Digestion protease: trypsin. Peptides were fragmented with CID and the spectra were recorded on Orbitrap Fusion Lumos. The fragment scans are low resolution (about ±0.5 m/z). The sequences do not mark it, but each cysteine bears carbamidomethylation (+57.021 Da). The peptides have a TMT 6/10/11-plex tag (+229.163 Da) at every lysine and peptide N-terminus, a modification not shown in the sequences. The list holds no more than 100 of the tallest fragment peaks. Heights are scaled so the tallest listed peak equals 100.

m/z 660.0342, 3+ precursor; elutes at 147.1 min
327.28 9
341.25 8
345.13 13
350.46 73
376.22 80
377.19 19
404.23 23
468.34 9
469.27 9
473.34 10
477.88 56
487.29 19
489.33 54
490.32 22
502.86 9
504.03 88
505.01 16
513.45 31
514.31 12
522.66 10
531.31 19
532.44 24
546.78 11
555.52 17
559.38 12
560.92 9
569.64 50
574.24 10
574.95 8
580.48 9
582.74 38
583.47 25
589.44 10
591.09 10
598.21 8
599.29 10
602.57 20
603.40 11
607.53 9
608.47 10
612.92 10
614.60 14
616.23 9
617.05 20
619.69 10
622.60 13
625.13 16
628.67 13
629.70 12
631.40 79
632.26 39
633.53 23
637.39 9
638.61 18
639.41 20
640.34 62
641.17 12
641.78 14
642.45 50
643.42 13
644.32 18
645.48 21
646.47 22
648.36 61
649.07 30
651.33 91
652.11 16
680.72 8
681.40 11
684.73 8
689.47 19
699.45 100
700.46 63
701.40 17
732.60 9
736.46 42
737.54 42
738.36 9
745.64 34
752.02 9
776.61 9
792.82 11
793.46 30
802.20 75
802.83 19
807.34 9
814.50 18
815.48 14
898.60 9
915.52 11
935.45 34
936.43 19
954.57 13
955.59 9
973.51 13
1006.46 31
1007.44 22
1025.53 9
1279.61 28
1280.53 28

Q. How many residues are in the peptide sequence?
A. Residues: 14.

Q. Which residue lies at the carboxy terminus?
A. That is lysine (K).

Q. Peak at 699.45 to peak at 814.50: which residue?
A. The gap equals 115.05 and corresponds to aspartate (D), which has a residue mass of 115.03.

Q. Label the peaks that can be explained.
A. 376.22: y(1) +K; 489.33: y(2) +L; 699.45: y(4) +PL; 350.46: y(4)++; 814.50: y(5) +D; 915.52: y(6) +T; 487.29: y(7)++ +G; 345.13: b(1) +D; 807.34: b(5); 935.45: b(6) +Q; 1006.46: b(7) +A; 504.03: b(7)++; 532.44: b(8)++ +G; 582.74: b(9)++ +T; 1279.61: b(10) +D; 640.34: b(10)++; 745.64: b(12)++ +PL; 802.20: b(13)++ +L; 631.40: b(10)-H2O++; 377.19: y(1) iso1; 490.32: y(2) iso1; 936.43: b(6) iso1; 1007.44: b(7) iso1; 1280.53: b(10) iso1

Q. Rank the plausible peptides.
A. DYVEAQAGTDPLLK (99%)

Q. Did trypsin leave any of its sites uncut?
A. No site was missed.

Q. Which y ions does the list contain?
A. y1, y2, y4, y5, y6 and y7.

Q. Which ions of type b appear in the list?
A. b1, b5, b6, b7, b8, b9, b10, b12 and b13.

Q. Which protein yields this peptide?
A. Guanine nucleotide-binding protein G(I)/G(S)/G(O) subunit gamma-T2 (Gngt2, Q61017), residues 38 to 51.